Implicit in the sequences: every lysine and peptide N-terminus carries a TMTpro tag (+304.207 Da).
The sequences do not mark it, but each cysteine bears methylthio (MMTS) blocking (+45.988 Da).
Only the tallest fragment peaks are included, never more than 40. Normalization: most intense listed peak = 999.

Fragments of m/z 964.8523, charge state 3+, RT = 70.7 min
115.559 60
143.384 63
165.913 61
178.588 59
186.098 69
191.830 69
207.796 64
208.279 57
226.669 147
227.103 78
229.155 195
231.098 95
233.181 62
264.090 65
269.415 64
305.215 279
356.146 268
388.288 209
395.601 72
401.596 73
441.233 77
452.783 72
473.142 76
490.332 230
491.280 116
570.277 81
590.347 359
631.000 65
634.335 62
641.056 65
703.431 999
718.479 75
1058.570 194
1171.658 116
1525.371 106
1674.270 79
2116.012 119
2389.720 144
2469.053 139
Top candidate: GEVLPEEITEESLEESVGKPL
Probability: 0.90
Other possibilities: none close
PTMs: only the fixed ones
Theoretical neutral mass: 2891.5512 Da
Mass error: -5.6 ppm
Share of listed intensity explained: 51%
Measured neutral mass: 2891.535 Da
Termini: one end was not made by the enzyme
Peaks accounted for:
* 703.431 = b4
* 590.347 = b3
* 305.215 = intact tag
* 356.146 = int(PEE)
* 229.155 = y2
* 1058.570 = b7
* 1171.658 = b8
* 491.280 = b2
* 570.277 = int(PEEIT)
* 718.479 = y4

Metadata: The sample material stems from Homo sapiens. Sample details: strain: LNCaP; material: nuclear lysate. enzyme=trypsin. Fragmentation by HCD; spectra measured on Orbitrap Exploris 480.